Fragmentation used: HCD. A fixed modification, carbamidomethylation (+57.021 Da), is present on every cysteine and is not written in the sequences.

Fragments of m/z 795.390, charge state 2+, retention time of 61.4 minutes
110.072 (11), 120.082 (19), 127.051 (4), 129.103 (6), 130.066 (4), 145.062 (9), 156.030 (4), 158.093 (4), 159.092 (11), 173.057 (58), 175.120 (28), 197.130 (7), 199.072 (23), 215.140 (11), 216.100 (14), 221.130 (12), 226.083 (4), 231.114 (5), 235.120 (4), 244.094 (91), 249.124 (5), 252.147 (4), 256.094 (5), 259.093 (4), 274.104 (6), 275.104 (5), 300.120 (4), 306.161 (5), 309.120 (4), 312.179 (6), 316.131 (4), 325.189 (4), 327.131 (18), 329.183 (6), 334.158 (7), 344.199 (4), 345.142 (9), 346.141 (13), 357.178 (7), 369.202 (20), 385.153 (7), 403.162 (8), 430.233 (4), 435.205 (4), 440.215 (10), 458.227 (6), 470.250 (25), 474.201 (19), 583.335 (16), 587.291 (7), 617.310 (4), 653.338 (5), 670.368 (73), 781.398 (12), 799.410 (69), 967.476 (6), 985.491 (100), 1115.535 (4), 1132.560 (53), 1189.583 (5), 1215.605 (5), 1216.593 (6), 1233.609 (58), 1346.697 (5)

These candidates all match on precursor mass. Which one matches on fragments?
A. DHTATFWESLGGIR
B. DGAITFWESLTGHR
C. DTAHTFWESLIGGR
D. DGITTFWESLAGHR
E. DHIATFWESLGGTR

Option B: DGAITFWESLTGHR. Match counts for b and y ions: 1 for A, 16 for B, 1 for C, 4 for D and 1 for E.

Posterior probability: 0.99
Explained peaks: H immonium 110.072; F immonium 120.082; a2 145.062; y1-NH3 158.093; W immonium 159.092; b2 173.057; y1 175.120; int. IT-H2O 197.130; int. IT 215.140; a3 216.100; int. TF-CO 221.130; b3-H2O 226.083; int. TF-H2O 231.114; b3 244.094; int. TF 249.124; int. FW-CO 306.161; y2 312.179; int. WE 316.131; a4 329.183; int. FW 334.158; b4 357.178; y3 369.202; int. WES-H2O 385.153; int. WES 403.162; a5 430.233; int. TFW 435.205; b5-H2O 440.215; b5 458.227; y4 470.250; y5 583.335; b6-H2O 587.291; y10²⁺ 617.310; y6-NH3 653.338; y6 670.368; y7-H2O 781.398; y7 799.410; y8-H2O 967.476; y8 985.491; y9-NH3 1115.535; y9 1132.560; y10-H2O 1215.605; y10-NH3 1216.593; y10 1233.609; y11 1346.697